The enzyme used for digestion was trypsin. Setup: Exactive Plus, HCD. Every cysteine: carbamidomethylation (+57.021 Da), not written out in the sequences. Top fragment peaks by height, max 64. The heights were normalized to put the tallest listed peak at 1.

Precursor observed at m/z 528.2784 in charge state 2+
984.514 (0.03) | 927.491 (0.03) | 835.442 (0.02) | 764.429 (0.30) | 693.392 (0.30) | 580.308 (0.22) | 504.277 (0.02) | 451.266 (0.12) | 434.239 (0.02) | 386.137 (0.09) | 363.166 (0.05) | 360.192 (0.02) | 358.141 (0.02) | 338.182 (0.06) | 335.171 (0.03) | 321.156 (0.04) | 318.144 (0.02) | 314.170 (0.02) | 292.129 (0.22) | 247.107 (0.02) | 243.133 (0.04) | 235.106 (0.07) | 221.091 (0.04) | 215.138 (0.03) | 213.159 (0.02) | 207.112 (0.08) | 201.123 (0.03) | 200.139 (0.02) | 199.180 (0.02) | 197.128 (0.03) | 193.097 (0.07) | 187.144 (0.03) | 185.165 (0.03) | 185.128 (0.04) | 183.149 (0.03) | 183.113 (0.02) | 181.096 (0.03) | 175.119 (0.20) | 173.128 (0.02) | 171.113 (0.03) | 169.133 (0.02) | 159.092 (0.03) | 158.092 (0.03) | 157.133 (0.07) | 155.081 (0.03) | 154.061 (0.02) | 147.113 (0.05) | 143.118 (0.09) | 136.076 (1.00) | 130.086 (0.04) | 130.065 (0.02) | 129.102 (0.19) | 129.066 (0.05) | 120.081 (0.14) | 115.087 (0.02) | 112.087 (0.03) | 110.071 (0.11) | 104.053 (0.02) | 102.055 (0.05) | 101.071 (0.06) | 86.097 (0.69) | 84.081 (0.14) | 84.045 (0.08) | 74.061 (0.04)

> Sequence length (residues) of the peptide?
Residue count: 9.

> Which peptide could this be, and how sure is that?
#1 AGYALELYR (secure, 99%)

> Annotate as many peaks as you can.
- imm Y, 136.076
- imm L/I, 86.097
- y5, 693.392
- y6, 764.429
- y4, 580.308
- b3, 292.129
- y1, 175.119
- y3, 451.266
- internal-YA-CO, 207.112
- imm E-H2O, 84.045
- internal-AL-CO, 157.133
- internal-GY-CO, 193.097
- internal-YA, 235.106
- a2, 101.071
- y2, 338.182
- b2, 129.066
- b4, 363.166
- imm E, 102.055
- y2-NH3, 321.156
- internal-AL, 185.128
- internal-GY, 221.091
- internal-LE, 243.133
- internal-LE-CO, 215.138
- y1-NH3, 158.092
- y8, 984.514
- a4, 335.171
- y7, 927.491
- imm R-NH3, 112.087
- internal-ALE, 314.170
- y3-NH3, 434.239

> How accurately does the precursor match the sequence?
The theoretical m/z is 528.2796, which gives an error of -2.4 ppm.

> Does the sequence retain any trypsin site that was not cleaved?
None were missed.

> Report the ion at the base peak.
Identity of m/z 136.076: imm Y - the immonium ion of tyrosine.